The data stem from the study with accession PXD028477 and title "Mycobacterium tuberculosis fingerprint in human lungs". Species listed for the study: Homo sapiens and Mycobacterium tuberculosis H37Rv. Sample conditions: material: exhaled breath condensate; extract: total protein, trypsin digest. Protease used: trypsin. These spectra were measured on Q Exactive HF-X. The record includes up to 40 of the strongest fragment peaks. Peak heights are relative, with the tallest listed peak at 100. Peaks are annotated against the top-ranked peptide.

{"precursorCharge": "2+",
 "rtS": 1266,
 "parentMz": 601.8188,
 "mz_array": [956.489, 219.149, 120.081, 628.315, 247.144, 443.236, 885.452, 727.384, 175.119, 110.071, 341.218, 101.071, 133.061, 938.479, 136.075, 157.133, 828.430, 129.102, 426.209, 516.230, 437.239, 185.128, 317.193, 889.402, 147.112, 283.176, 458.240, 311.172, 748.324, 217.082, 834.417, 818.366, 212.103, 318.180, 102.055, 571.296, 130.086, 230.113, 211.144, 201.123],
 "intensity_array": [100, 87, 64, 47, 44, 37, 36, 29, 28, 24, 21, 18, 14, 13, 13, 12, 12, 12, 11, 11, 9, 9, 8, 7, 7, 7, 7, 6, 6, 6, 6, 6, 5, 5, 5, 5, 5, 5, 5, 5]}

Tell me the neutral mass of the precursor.
The neutral mass is 1201.623 Da, from (m/z − 1.00728) × 2.

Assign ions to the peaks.
y1	175.119
y4	443.236
y5	571.296
y6	628.315
y7	727.384
y8	828.430
y9	885.452
y10	956.489
b2	247.144
b3	318.180
y4-NH3	426.209
y10-H2O	938.479
b5-H2O	458.240
a2	219.149
internal-TV	201.123
internal-AGT-H2O	212.103
internal-AGT	230.113
imm. Q	101.071
imm. F	120.081

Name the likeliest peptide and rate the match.
1. FVAGTVGQPGNR (confidence 99%)

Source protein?
Conserved protein (Rv2134c, O06241, Mycobacterium tuberculosis), residues 14 to 25.

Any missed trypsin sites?
No.

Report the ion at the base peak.
You are looking at y10 at m/z 956.489, which corresponds to the last 10 residues (AGTVGQPGNR), charge 1+.